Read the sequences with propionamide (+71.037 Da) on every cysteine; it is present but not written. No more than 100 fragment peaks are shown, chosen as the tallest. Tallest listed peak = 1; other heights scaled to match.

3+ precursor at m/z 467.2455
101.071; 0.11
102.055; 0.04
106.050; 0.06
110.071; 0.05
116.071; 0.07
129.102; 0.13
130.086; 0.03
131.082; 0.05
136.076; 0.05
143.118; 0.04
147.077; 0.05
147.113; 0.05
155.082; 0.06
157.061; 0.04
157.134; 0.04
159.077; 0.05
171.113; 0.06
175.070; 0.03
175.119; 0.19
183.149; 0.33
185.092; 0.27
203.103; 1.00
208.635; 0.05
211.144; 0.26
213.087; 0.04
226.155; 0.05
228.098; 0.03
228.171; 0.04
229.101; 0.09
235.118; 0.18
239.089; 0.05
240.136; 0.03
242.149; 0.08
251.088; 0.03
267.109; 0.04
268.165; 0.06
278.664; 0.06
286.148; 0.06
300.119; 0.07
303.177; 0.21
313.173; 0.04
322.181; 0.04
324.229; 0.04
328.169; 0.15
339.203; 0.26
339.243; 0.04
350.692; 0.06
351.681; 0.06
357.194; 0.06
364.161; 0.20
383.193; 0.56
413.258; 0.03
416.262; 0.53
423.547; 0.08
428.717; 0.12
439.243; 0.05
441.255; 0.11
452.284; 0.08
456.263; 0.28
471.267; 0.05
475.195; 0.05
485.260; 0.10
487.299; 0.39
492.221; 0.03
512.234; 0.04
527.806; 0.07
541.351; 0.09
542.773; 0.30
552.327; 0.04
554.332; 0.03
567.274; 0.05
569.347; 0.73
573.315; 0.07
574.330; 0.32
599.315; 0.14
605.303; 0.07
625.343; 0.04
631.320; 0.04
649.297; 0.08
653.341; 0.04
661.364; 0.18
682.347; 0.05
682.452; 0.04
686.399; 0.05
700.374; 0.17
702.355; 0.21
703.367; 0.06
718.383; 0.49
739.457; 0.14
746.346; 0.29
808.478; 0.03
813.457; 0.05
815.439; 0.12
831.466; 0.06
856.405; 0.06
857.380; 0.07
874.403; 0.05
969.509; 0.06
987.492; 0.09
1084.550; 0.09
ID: IPLQPHEPGLDPS
Probability: 99%
PTMs: none | Monoisotopic mass: 1398.7143 Da | Precursor mass error: +0.2 ppm | Explained intensity: 35% | Bonds covered: 8 of 12 | From protein: Solute carrier family 22 member 8 (SLC22A8, F1MII8) | Protein positions: 531-543 | Species: Bos taurus | Precursor neutral mass: 1398.715 Da
What each peak is: {"101.071": "imm. Q", "102.055": "imm. E", "106.050": "y1", "110.071": "imm. H", "183.149": "a2", "185.092": "y2-H2O", "203.103": "y2", "211.144": "b2", "268.165": "int. PGL", "300.119": "y3-H2O", "324.229": "b3", "339.203": "int. PLQ", "364.161": "int. PHE", "383.193": "int. PGLD", "452.284": "b4", "485.260": "b9²⁺", "492.221": "int. QPHE", "567.274": "y6-H2O", "573.315": "int. PLQPH", "599.315": "b11²⁺", "631.320": "int. PHEPGL", "686.399": "b6", "702.355": "int. PLQPHE", "815.439": "b7", "969.509": "b9"}
Looks chimeric with: KPMVILGSSALQR, charge 3, m/z 467.27; its peaks: y1 175.119, b2 226.155, y2 303.177, b3 357.194, y3 416.262, b4 456.263, y4 487.299, b5 569.347, y5 574.330, y6 661.364, y7 718.383, b7 739.457, y8 831.466

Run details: This sample is of Bos taurus origin. The sample: strain: German Holstein; material: kidney cortex and medulla; medium: total mixed ration, 15% crude protein. Cleavage enzyme: trypsin. MS/MS acquired on Q Exactive HF.